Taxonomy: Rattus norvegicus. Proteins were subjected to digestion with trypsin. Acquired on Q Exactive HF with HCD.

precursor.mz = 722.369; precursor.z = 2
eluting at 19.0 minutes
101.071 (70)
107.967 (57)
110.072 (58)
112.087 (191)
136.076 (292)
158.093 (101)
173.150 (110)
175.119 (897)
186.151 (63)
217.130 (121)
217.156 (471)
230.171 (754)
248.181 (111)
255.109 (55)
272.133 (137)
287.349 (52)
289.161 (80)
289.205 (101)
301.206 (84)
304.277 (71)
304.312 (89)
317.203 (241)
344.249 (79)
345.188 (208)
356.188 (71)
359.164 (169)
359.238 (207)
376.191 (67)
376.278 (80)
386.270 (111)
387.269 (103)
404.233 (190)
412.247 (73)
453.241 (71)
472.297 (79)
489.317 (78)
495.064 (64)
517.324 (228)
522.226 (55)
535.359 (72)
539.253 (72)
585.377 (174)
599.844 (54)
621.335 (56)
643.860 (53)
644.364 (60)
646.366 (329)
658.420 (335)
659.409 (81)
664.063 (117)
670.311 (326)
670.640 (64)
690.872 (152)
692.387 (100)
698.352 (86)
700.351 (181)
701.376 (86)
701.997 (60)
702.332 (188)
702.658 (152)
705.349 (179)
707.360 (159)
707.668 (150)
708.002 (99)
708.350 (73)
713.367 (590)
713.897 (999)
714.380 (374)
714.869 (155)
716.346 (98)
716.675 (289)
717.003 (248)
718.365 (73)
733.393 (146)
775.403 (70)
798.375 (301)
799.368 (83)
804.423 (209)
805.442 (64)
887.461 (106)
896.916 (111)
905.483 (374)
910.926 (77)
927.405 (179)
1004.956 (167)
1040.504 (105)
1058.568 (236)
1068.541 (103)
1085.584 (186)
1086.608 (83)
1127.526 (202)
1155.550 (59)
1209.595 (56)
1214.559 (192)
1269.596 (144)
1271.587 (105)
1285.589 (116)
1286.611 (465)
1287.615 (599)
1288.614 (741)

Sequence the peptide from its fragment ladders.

The precursor at m/z 722.369, charge 2+, has a neutral mass of 1442.723 Da.

For the y series, read from the C-terminus and start from water plus a proton (19.018):
y1 175.119: +156.101 = R
y2 289.161: +114.042 = N
y3 376.191: +87.030 = S
y4 539.253: +163.062 = Y
y ion 798.375: +259.122 = a gap that this step does not resolve
y ion 927.405: +129.030 = E
y ion 1040.504: +113.099 = L/I
y ion 1127.526: +87.022 = S
Subtract the last y ion from the whole peptide (MH+): 316.20 = S with the terminal +229.16

b ladder, starting at 1.007 for a proton, read from the N-terminus:
b1 317.203: +316.196 = S with the terminal +229.16
b2 404.233: +87.030 = S
b3 517.324: +113.091 = L/I
b4 646.366: +129.042 = E
b5 733.393: +87.027 = S
b6 804.423: +71.030 = A
b7 905.483: +101.060 = T
b8 1068.541: +163.058 = Y
b10 1269.596: +201.055 = tentatively N + S, order unknown
Going from the last b ion to the whole peptide (MH+ minus water): 156.12 = R

The spectrum matches [+229.1629]-SSLESATYSNR, whose calculated mass is 1442.720 Da. The masses do not tell L from I, so that choice is not read from the ladders.

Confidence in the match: 99%
Annotated peaks: 175.119 is y1, 230.171 is tag ion, 713.367 is parent-18(2+), 905.483 is b7, 646.366 is b4, 798.375 is y7, 136.076 is immonium Y, 317.203 is b1, 517.324 is b3, 804.423 is b6, 1127.526 is y10, 112.087 is immonium R-17, 404.233 is b2, 927.405 is y8, 359.164 is y3-17, 733.393 is b5, 1269.596 is b10, 272.133 is y2-17, 887.461 is b7-18, 1040.504 is y9, 1068.541 is b8, 289.205 is a1, 158.093 is y1-17, 289.161 is y2, 489.317 is a3, 539.253 is y4, 376.191 is y3, 522.226 is y4-17